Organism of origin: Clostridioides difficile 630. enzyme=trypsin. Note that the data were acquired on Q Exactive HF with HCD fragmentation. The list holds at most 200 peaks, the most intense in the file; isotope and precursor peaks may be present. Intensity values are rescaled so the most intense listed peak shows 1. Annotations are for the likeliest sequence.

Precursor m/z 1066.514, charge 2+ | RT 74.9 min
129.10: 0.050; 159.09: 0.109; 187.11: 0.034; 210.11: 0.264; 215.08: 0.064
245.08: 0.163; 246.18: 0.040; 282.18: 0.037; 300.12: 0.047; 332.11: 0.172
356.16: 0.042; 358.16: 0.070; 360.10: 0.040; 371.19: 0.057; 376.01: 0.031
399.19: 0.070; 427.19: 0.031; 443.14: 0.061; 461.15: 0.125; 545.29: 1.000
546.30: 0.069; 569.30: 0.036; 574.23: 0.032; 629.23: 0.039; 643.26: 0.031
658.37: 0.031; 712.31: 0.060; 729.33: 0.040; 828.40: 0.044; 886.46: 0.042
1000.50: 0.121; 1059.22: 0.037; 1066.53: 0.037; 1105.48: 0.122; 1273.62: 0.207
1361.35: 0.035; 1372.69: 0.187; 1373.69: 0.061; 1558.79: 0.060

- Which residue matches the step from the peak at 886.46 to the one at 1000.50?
  gap=114.04; residue=asparagine (N); residue mass=114.04

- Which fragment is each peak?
  129.10: y1-H2O
245.08: internal-DE
246.18: y2
300.12: internal-PSD
332.11: b3
360.10: internal-DDE
399.19: internal-PSDV
443.14: b4-H2O
461.15: b4
545.29: y5
546.30: y5 iso1
574.23: b5
643.26: b6-H2O
658.37: y6
886.46: y8
1000.50: y9
1273.62: y11
1372.69: y12
1373.69: y12 iso1
1558.79: y14

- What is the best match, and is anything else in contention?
  TDDELSVVC[+57.0215]LNNNIPSDVK
Probability: 0.99

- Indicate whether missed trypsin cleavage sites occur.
  Zero missed sites.

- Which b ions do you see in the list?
  b3, b4 and b5.

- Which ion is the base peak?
  m/z 545.29 represents y5, namely the last 5 residues (PSDVK), charge 1+.